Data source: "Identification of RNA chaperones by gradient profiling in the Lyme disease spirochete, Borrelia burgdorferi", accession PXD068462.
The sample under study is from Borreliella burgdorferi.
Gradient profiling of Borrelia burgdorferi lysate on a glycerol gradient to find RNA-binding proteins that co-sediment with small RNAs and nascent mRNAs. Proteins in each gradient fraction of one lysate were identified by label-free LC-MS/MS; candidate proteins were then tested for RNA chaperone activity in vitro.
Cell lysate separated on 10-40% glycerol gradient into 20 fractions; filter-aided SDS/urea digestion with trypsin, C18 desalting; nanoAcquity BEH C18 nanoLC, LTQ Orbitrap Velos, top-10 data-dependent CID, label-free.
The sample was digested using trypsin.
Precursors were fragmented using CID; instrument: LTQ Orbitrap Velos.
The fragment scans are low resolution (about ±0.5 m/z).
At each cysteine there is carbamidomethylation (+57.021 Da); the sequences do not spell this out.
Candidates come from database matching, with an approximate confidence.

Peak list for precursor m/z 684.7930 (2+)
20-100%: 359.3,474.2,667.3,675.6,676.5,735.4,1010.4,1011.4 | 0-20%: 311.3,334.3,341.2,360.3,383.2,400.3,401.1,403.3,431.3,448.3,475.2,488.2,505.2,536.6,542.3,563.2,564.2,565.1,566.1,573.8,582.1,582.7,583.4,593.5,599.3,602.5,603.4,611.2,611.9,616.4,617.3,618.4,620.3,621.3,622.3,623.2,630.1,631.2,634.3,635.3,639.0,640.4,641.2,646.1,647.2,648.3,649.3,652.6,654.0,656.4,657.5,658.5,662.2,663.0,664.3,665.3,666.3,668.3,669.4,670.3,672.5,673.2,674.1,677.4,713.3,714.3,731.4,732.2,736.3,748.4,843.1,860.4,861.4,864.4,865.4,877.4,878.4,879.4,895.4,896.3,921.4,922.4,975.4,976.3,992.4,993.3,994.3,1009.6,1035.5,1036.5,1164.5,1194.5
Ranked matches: {"FGENGENFDPSR": "99%"}
Calculated mass: 1367.5742 Da | Precursor error: -2.0 ppm | Share of listed intensity explained: 56% | Cleavages seen: 9 of 11 | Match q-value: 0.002 | Protein match: Protein GrpE (grpE, P28609)
Fragment annotation: b3 (334.3); y3-H2O (341.2); y3 (359.3); y3 isotope (360.3); y4 (474.2); y4 isotope (475.2); b5-NH3 (488.2); b5 (505.2); b6-NH3 (617.3); b6-NH3 isotope (618.4); y5 (621.3); y5 isotope (622.3); b6 (634.3); precursor-H2O²⁺ (675.6); b7-NH3 (731.4); b7-NH3 isotope (732.2); y6 (735.4); y6 isotope (736.3); b7 (748.4); y7 (864.4); y7 isotope (865.4); b8-H2O (877.4); b8-NH3 (878.4); b8-NH3 isotope (879.4); b8 (895.4); b8 isotope (896.3); y8 (921.4); y8 isotope (922.4); b9-H2O (992.4); b9-NH3 (993.3); b9-NH3 isotope (994.3); b9 (1010.4); b9 isotope (1011.4); y9 (1035.5); y9 isotope (1036.5); y10 (1164.5); b11 (1194.5)